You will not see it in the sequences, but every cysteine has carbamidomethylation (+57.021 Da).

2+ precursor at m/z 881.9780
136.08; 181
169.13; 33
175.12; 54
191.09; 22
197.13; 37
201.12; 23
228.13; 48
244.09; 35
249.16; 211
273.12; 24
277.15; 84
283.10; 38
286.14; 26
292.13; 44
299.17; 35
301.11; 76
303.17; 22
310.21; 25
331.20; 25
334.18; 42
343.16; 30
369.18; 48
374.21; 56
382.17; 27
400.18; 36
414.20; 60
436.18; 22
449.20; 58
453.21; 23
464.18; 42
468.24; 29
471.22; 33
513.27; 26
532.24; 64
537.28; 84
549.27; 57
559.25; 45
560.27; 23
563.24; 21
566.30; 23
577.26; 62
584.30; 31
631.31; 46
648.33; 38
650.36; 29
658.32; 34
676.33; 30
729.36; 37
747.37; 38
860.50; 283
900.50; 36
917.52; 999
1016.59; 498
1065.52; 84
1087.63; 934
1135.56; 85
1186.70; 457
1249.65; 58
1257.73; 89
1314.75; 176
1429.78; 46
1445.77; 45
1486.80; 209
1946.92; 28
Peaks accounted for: y1+ = 175.12, y4+ = 374.21, y5+ = 537.28, y6+ = 650.36, y8+ = 860.50, y9+ = 917.52, y10+ = 1016.59, y11+ = 1087.63, y12+ = 1186.70, y13+ = 1257.73, y14+ = 1314.75, y15+ = 1429.78, y16+ = 1486.80, b2+ = 277.15, b3+ = 334.18, b4+ = 449.20, b6+ = 577.26, b7+ = 676.33, b8+ = 747.37, y9-NH3+ = 900.50, b6-H2O+ = 559.25, b7-H2O+ = 658.32, b8-H2O+ = 729.36, a2+ = 249.16, a6+ = 549.27, a7+ = 648.33, internal-GAV = 228.13, internal-DGA = 244.09, internal-LGD = 286.14, internal-YGA = 292.13, internal-GAVA = 299.17, internal-GDGA = 301.11, internal-LGDG = 343.16, Imm-Y = 136.08
Top hit: YLGDGAVAVGPLLYGAAR 99%
Mods: none
Monoisotopic mass: 1761.9414 Da
Mass error: +0.0 ppm
Cleavages seen: 13 of 17
Protein: Enoyl-[acyl-carrier-protein] reductase (NADPH) FabL (fabL1, A0ABY3YTR7)
Residues: 114-131

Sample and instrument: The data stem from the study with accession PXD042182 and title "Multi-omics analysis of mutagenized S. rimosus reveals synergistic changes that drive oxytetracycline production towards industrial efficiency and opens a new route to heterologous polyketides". Sample source (organism): Streptomyces rimosus subsp. rimosus. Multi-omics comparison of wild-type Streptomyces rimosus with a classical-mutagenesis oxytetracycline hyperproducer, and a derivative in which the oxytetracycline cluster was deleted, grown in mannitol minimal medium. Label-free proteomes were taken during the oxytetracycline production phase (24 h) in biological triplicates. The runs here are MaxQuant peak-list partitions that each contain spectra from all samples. Sample details: material: cells. The digesting enzyme was trypsin. Run on Q Exactive HF. Note that fragments of known charge are reported as if singly charged.